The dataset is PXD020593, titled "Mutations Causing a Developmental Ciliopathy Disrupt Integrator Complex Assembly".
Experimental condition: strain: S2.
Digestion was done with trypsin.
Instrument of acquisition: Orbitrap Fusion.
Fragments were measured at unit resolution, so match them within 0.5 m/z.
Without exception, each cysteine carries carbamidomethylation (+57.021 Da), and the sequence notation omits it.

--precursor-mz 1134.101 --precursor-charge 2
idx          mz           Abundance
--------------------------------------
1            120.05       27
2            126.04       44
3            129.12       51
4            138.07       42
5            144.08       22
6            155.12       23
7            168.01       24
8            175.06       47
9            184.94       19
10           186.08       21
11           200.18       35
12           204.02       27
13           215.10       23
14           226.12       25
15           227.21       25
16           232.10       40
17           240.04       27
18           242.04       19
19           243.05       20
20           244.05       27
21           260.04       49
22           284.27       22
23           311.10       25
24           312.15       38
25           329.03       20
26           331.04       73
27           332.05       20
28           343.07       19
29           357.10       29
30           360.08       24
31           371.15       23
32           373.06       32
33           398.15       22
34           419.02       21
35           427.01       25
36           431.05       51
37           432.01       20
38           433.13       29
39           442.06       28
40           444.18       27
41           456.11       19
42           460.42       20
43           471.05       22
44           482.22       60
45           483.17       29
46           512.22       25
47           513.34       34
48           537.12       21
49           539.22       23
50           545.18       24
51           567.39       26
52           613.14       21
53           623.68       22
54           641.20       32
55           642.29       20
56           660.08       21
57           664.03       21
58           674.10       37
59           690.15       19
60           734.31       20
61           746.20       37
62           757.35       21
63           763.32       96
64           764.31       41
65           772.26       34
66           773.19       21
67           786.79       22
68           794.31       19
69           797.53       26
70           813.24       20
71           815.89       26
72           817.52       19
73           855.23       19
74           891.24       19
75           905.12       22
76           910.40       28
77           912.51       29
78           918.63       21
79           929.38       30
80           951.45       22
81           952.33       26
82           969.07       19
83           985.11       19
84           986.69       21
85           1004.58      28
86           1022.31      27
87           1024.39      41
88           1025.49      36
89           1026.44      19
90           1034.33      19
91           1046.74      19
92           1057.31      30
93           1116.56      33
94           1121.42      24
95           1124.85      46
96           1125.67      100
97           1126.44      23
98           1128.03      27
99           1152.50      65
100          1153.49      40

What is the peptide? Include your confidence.
CVALSQLLTEQNFPAIGIHR (almost certain, 99%)

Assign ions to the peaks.
763.32  y(7)
331.04  b(3)
1152.50  y(10)
482.22  y(4)
260.04  b(2)
175.06  y(1)
1124.85  prec-H2O++
1024.39  y(9)
764.31  y(7) M+1
232.10  a(2)
1153.49  y(10) M+1
312.15  y(2)
772.26  b(7)
641.20  b(6)-H2O or y(11)++
912.51  y(16)++
910.40  y(8)
1004.58  y(18)++
444.18  b(4)
120.05  imm F
773.19  b(7) M+1
242.04  b(2)-H2O
969.07  y(17)++

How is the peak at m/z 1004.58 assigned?
The peak at m/z 1004.58 is the ion y(18)++, which here means the last 18 residues (ALSQLLTEQNFPAIGIHR), charge 2+.

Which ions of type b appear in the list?
b2, b3, b4 and b7.